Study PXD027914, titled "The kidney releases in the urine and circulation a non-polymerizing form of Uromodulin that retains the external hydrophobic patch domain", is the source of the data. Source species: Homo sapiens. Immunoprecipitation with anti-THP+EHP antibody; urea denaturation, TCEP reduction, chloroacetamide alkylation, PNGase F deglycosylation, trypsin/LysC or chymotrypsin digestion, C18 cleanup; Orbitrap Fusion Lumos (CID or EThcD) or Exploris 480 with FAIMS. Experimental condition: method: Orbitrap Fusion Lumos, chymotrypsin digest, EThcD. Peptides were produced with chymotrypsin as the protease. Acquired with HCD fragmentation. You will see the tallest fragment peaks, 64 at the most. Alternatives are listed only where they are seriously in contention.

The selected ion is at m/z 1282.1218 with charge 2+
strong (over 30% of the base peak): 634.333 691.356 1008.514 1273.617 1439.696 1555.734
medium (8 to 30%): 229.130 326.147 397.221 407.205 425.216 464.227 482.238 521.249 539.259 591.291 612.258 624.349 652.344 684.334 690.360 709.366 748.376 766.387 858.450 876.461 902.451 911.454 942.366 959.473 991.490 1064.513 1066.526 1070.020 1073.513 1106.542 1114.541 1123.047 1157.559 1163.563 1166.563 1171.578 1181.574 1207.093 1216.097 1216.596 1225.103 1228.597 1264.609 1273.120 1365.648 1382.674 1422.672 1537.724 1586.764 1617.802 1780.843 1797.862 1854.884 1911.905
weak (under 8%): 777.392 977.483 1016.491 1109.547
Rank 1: GGPGGVGGLGGPGGFGPGGYPGGIHEVSVN
Assignment confidence: 99%
Other contenders: none found
Formula: C113H167N33O36
Error: +1.5 ppm
Organism: Homo sapiens
Cleavage: one end was not made by the enzyme
Order not shown by the fragments: P3-G5, P12-G14, P17-G18, G22-I24, H25-E26
Fragment assignments:
mz,ion
326.147,b5
397.221,a6
407.205,b6-H2O
425.216,b6
464.227,b7-H2O
482.238,b7
521.249,b8-H2O
539.259,b8
591.291,internal PGGIHE
624.349,a9
634.333,b9-H2O
652.344,b9
684.334,y6
691.356,b10-H2O
709.366,b10
748.376,b11-H2O
766.387,b11
902.451,b13-H2O
911.454,y9
959.473,b14-H2O
977.483,b14
991.490,y10-NH3
1008.514,y10
1064.513,b26-H2O 2+
1070.020,y24 2+
1073.513,b26 2+
1106.542,b15-H2O
1123.047,b27 2+
1157.559,b28-H2O 2+
1163.563,b16-H2O
1166.563,b28 2+
1171.578,y11
1181.574,b16
1207.093,b29-H2O 2+
1216.097,b29 2+
1216.596,y28-NH3 2+
1225.103,y28 2+
1228.597,y12
1273.120,precursor-H2O 2+
1273.617,precursor-NH3 2+
1365.648,y14-NH3
1382.674,y14
1422.672,y15-NH3
1439.696,y15
1537.724,b20-H2O
1555.734,b20
1586.764,y16
1780.843,y19-NH3
1797.862,y19
1854.884,y20
1911.905,y21